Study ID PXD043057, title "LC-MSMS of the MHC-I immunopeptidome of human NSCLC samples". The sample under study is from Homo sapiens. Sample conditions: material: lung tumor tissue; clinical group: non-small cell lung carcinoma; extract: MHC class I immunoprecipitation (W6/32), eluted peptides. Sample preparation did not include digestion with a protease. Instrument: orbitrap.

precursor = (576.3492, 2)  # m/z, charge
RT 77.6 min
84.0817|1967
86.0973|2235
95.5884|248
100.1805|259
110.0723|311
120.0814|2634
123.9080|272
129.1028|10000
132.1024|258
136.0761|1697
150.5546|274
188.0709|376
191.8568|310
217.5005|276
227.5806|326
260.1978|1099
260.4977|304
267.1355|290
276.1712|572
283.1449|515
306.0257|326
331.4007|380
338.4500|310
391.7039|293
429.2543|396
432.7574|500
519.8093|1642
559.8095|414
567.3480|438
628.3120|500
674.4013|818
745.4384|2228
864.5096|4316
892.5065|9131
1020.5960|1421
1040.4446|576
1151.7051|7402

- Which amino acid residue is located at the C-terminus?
  Leucine or isoleucine, i.e. L/I.

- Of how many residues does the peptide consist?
  The peptide has 9 residues.

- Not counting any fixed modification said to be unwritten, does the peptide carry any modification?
  No, none.

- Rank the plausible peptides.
  - KRIFEAFKL - confident, 98%

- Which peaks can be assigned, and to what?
  132.1024: y1+
260.1978: y2+
674.4013: b5+
745.4384: b6+
892.5065: b7+
1020.5960: b8+
864.5096: a7+
567.3480: p-H2O++
1151.7051: p+
84.0817: immonium K-NH3
86.0973: immonium L/I
120.0814: immonium F

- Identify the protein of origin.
  Splicing factor 3B subunit 2 (SF3B2, Q13435), residues 387 to 395.

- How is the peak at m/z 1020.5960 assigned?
  The m/z 1020.5960 peak is b8+, meaning the first 8 residues (KRIFEAFK), charge 1+.

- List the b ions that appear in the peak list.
  b5, b6, b7 and b8.

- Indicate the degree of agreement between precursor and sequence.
  The error is -2.1 ppm relative to the theoretical m/z of 576.3504.